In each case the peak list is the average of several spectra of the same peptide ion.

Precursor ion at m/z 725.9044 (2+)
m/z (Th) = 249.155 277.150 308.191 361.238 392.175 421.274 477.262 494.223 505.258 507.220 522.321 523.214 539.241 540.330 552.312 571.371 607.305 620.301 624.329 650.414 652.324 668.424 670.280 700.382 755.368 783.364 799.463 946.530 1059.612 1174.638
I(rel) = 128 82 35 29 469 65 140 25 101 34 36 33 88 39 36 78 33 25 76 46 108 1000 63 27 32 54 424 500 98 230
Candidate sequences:
1. YLDIFMPPLITK | 0.99
Modified residues: none | Molecular formula: C71H111N13O17S | Calculated monoisotopic mass: 1449.7942 Da | Matched intensity: 91% | Cleavages seen: 7 of 11
Fragment matches: 249.155 -> a2, 277.150 -> b2, 308.191 -> PPL internal, 361.238 -> y3, 392.175 -> b3, 421.274 -> PPLI internal, 477.262 -> a4, 505.258 -> b4, 507.220 -> DIFM internal, 522.321 -> PPLIT internal, 571.371 -> y5, 624.329 -> a5, 650.414 -> y6-H2O, 652.324 -> b5, 668.424 -> y6, 755.368 -> a6, 783.364 -> b6, 799.463 -> y7, 946.530 -> y8, 1059.612 -> y9, 1174.638 -> y10

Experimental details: Species of origin: Zea mays. Acquired with CID fragmentation.